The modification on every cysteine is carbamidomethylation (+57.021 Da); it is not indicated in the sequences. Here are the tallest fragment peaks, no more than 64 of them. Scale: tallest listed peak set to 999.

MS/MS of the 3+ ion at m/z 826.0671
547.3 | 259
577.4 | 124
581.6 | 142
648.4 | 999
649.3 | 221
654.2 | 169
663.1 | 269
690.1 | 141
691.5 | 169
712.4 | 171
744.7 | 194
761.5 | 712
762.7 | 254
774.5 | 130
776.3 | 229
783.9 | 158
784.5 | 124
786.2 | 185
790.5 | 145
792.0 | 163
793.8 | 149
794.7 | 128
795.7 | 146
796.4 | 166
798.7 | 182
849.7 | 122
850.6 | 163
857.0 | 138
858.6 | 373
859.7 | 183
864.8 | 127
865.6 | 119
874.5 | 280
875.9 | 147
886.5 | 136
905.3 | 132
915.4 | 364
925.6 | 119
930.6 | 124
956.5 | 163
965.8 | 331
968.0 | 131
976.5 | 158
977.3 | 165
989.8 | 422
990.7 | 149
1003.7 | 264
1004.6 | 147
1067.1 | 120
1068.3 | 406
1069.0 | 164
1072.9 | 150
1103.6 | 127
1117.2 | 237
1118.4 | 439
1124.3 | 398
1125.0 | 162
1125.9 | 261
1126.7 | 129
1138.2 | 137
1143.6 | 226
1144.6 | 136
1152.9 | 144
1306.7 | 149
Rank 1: ELVENYRQEYYDLITDVEGK (prob. 0.99)
Formula: C110H166N26O39; Share of listed intensity explained: 43%; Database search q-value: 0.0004; Neutral mass: 2475.179 Da; Order not shown by the fragments: E1-V3, N5-E9, D16-K20
Assigned peaks: 547.3 is y_5, 581.6 is b_9 2+, 648.4 is y_6, 649.3 is y_6 13C, 663.1 is b_10 2+, 744.7 is b_11 2+, 761.5 is y_7, 858.6 is b_13 2+, 874.5 is y_8, 886.5 is b_7-H2O, 915.4 is b_14 2+, 965.8 is b_15 2+, 989.8 is y_9, 990.7 is y_9 13C, 1003.7 is y_16 2+, 1068.3 is y_17 2+, 1143.6 is b_9-H2O, 1306.7 is b_10-H2O

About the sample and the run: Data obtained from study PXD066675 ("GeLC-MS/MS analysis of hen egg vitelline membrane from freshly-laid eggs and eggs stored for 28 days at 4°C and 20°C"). Organism: Gallus gallus. The study asks how the proteome of the hen egg vitelline membrane changes during 28 days of egg storage at 4 °C and at 20 °C. Membranes from freshly laid eggs and from stored eggs were pooled (six pools of four eggs per condition) and analysed by label-free GeLC-MS/MS in technical triplicate. Sample conditions: strain: Lohmann Tradition laying hens; material: egg vitelline membrane; time: 0 days (freshly laid); treatment: none (freshly laid). enzyme=trypsin. Recorded on LTQ Orbitrap Velos. Fragment tolerance: 0.5 m/z.